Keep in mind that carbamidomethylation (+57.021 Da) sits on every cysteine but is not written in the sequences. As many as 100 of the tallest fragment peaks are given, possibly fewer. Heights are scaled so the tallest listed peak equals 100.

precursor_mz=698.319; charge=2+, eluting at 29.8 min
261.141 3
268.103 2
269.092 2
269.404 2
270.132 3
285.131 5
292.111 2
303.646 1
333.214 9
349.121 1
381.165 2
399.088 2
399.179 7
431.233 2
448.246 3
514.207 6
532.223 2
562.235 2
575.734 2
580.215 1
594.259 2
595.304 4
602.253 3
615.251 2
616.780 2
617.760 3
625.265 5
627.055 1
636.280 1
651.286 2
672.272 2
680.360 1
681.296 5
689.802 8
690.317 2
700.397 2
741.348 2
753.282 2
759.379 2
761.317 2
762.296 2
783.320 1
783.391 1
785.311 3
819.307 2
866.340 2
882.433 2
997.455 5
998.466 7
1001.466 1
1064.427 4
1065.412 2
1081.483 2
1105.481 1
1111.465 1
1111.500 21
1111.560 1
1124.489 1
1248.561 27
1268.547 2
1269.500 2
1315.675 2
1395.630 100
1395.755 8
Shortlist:
1. FHNDTWFDSVK (confidence 99%)
Modifications: none
Molecular formula: C65H86N16O19
Monoisotopic mass: 1394.6255 Da
Matched intensity: 67%
From protein: TonB-dependent receptor (CCNA_02895, A0A0H3CBQ7)
Species: Caulobacter vibrioides
Observed mass: 1394.623 Da
Order not fixed by the main ion series: none
Peaks accounted for:
ion	m/z
precursor	1395.630
y10	1248.561
y9	1111.500
y3	333.214
precursor-NH3++	689.802
b3	399.179
b4	514.207
y8	997.455
b2	285.131
b10++	625.265
y5	595.304
y4	448.246
y7	882.433
b9++	575.734
b3-H2O	381.165
b5	615.251
b8++	532.223
b6-H2O	783.320

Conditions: The sample under study is from Caulobacter vibrioides NA1000. The digesting enzyme was trypsin. For these measurements the instrument was timsTOF Pro.